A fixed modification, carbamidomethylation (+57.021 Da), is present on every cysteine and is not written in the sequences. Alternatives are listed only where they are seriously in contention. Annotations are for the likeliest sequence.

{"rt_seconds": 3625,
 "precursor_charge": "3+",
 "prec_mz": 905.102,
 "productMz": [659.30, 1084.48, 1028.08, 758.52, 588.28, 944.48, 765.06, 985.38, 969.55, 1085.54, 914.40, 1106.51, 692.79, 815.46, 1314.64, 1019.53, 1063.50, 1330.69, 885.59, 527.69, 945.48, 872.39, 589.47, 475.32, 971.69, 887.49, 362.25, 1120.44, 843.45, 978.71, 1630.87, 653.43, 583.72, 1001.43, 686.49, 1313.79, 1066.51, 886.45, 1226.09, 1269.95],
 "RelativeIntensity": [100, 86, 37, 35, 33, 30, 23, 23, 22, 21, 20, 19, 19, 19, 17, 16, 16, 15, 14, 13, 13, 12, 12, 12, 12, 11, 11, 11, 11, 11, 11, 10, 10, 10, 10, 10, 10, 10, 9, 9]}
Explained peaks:
475.32,y4
588.28,y5
659.30,y6
758.52,y7
887.49,y8
944.48,y9
765.06,y14²⁺
815.46,y15²⁺
843.45,b7
914.40,b8
985.38,b9
1084.48,b10
692.79,b13²⁺
885.59,b16²⁺
978.71,b18²⁺
1028.08,b19²⁺
1063.50,b20²⁺
1269.95,b24²⁺
1066.51,b10-H2O
969.55,b18-H2O²⁺
589.47,y5+i
945.48,y9+i
1085.54,b10+i
Ranking:
1) CQN[Ammonia-loss]SKLEAAVTQAEQQGEVALNDAR [toss-up]
2) CQ[Ammonia-loss]NSKLEAAVTQAEQQGEVALNDAR [long shot]
These differ only in where the modification sits.
Neutral mass: 2712.284 Da

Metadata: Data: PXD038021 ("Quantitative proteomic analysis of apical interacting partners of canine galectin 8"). This one is from Canis lupus familiaris. Sample conditions: treatment: GST-galectin 8 pull-down; extract: apical biotinylation and two-step affinity purification. The peptides come from proteins digested with trypsin. Instrument: LTQ Orbitrap Elite, CID. The fragment scans are low resolution (about ±0.5 m/z).